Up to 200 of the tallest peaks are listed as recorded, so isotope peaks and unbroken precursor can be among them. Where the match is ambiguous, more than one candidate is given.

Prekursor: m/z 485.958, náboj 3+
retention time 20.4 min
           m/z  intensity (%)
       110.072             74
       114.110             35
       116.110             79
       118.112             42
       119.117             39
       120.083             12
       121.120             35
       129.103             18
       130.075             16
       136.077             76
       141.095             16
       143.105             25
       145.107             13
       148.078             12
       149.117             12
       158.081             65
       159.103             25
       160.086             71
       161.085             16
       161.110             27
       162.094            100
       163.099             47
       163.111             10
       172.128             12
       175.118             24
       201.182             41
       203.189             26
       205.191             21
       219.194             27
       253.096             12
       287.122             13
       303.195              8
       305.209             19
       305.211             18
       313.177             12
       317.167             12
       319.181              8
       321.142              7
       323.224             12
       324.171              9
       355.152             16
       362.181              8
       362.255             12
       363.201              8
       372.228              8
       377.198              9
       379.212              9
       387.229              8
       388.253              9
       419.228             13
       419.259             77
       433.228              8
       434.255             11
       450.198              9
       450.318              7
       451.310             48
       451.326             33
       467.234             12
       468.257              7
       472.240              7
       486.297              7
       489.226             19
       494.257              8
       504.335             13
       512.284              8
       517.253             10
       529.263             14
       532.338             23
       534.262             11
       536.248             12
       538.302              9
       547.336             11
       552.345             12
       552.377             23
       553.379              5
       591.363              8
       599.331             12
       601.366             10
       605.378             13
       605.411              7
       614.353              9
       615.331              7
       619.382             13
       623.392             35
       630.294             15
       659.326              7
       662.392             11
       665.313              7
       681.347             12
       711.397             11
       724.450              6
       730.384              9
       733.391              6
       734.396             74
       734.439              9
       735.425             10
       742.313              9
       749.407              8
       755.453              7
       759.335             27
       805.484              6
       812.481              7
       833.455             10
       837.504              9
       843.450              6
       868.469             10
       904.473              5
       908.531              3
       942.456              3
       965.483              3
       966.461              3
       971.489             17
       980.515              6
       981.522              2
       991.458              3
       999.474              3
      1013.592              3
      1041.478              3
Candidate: [iTRAQ8plex]-NLSDVATK[iTRAQ8plex] (confident)
Modified residues: an iTRAQ 8-plex tag on the N-terminus and an iTRAQ 8-plex tag on K8 | Molecular formula: C49[13C]14H110N16[15N]2O20 | Monoisotopic mass: 1454.8554 Da | Intensity explained: 27% | Cleavages seen: 6 of 7 | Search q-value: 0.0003 | Protein: Junction plakoglobin (JUP, A0ABI8A071) | Taxon: Felis catus
Fragment annotation: y1 +K[iTRAQ8plex] = 451.31, y3 +AT = 623.39, y5 +DV = 837.50, b1 +[iTRAQ8plex]-N = 419.26, b2 +L = 532.34, b3 +S = 619.38, b4 +D = 734.40, b5 +V = 833.46, y3-H2O²⁺ = 303.20, b3-H2O = 601.37, a2 = 504.34, a3 = 591.36, intact tag = 305.21, reporter ion = 114.11, reporter ion = 116.11, reporter ion = 118.11, reporter ion = 119.12, reporter ion = 121.12

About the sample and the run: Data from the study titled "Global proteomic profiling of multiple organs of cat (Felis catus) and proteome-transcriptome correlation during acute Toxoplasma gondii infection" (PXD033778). The sample comes from Felis catus. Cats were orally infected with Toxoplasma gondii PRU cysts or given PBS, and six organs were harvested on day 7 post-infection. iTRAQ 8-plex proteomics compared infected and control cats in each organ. Conditions of this sample: time: 7 days post-infection. Proteins were cut into peptides with trypsin. The instrument used was TripleTOF 5600.